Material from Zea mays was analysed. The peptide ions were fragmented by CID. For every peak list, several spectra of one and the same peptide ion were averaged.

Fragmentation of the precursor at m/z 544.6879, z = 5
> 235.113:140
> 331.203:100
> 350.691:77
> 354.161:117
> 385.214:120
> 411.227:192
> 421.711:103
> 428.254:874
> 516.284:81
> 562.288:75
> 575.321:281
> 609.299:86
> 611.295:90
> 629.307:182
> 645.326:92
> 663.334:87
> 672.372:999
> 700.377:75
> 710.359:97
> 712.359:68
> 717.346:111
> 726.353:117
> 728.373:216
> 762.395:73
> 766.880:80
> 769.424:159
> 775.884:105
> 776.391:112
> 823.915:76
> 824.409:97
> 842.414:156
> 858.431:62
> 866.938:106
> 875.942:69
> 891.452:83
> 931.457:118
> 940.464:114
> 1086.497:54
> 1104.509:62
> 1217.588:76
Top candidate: HPHISGVNFDLPHVISEAPPFPGVR (99%)
Mods: none; Molecular formula: C126H187N35O33; Matched intensity: 90%; Bond coverage: 15 of 24; Protein match: Caffeic acid 3-O-methyltransferase (COMT, Q06509); Residues: 223-247; Taxon: Zea mays; Stretches of unproven order: H1-P2, H3-G6, F9-D10, P12-H13, I15-S16, G23-R25
Peaks accounted for: b2+ = 235.11 | y3+ = 331.20 | b3-H2O+ = 354.16 | y7++ = 385.21 | y4-NH3+ = 411.23 | b8++ = 421.71 | y4+ = 428.25 | y5+ = 575.32 | b11++ = 609.30 | b6-H2O+ = 611.30 | b6+ = 629.31 | internal-PHVISE = 663.33 | y6+ = 672.37 | a7+ = 700.38 | b7-H2O+ = 710.36 | b13-H2O++ = 717.35 | b13++ = 726.35 | b7+ = 728.37 | b14-H2O++ = 766.88 | y7+ = 769.42 | b14++ = 775.88 | b14++ 13C = 776.39 | b15-NH3++ = 823.92 | b8-H2O+ = 824.41 | b8+ = 842.41 | b16-H2O++ = 866.94 | b16++ = 875.94 | b17-H2O++ = 931.46 | b17++ = 940.46 | b10-H2O+ = 1086.50 | b10+ = 1104.51 | b11+ = 1217.59